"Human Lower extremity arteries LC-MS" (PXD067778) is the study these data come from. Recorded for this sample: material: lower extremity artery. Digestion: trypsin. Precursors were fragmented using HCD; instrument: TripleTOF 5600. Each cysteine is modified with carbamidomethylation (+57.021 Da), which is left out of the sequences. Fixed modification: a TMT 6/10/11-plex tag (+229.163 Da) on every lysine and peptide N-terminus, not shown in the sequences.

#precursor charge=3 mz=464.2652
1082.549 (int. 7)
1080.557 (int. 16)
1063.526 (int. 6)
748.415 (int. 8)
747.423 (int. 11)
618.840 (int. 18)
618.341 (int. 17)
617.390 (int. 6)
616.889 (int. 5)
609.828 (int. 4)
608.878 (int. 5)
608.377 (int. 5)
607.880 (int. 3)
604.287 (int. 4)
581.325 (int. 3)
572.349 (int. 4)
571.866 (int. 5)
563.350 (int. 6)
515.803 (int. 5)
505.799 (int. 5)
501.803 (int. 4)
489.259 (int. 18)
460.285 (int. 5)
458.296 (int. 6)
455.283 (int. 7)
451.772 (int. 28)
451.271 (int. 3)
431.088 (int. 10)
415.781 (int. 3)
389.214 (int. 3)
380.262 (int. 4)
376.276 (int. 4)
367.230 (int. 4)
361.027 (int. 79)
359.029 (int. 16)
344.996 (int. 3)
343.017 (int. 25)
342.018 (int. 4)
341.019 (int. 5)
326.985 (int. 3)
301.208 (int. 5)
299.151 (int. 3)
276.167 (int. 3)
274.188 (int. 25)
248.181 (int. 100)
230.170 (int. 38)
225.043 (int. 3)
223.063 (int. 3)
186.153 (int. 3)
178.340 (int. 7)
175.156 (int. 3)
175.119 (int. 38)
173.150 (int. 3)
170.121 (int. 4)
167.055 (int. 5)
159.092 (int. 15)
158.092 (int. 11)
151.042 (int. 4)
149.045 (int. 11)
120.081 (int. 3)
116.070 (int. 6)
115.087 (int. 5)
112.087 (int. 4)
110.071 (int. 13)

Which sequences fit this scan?
AKEDQWR, probability 0.98

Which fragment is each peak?
intact tag = 230.170, y1+ = 175.119, b4++ = 451.772, y3+ = 489.259, Imm-W = 159.092, y1-NH3+ = 158.092, b1+ = 301.208, b5++ = 515.803, Imm-R-NH3 = 112.087, y4+ = 604.287

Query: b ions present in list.
b1, b4 and b5.

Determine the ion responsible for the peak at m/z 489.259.
m/z 489.259 = y3+; the last 3 residues (QWR), charge 1+.

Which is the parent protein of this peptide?
Myomesin-1 (MYOM1, P52179), residues 1082 to 1088.